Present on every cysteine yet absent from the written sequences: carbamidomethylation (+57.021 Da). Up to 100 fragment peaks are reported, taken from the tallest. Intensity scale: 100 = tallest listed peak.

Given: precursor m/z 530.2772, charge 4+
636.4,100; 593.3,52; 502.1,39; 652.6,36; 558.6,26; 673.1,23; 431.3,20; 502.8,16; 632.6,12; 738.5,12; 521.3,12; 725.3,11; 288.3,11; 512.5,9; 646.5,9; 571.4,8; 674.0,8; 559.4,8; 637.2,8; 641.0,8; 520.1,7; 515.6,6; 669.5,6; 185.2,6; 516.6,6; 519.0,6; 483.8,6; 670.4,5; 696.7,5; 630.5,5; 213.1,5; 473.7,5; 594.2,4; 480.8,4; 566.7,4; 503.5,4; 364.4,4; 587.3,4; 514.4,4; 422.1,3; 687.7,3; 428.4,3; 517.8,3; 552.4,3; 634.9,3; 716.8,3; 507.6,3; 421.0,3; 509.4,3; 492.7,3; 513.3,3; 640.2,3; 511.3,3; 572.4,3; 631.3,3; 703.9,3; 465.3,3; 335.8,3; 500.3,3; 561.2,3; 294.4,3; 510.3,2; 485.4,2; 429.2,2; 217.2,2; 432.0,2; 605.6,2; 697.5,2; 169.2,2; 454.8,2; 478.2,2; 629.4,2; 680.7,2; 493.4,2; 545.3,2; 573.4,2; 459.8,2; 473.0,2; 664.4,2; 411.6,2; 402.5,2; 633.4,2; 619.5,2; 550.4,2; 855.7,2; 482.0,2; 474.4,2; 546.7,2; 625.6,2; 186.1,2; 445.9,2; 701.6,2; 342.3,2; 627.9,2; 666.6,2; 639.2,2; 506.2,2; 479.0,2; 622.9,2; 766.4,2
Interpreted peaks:
545.3 y4
632.6 y12²⁺
725.3 y14²⁺
288.3 b2
500.3 b4
571.4 b5
673.1 b13²⁺
502.1 y10²⁺ or b9²⁺
558.6 b10²⁺ or y11²⁺
572.4 b5 13C
Peptide: RMDPAVGQFLGGDASATLRR
Assignment confidence: secure
Other contenders: none in contention
Calculated monoisotopic mass: 2117.0800 Da
Precursor error: -0.1 ppm
Matched intensity: 21%
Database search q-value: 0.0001
Protein match: G domain-containing protein (Tb08.26A17.870, Q57XB3)
Organism: Trypanosoma brucei
Observed mass: 2117.080 Da

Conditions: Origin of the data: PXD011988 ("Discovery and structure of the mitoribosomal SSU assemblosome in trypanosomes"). The sample was sourced from Trypanosoma brucei brucei TREU927. Sample details: strain: TREU927; material: affinity-purified mitoribosomal small subunit assembly intermediate. Digestion of the proteins employed trypsin. Instrument used: LTQ Orbitrap Elite. MS2 resolution: low (0.5 m/z tolerance).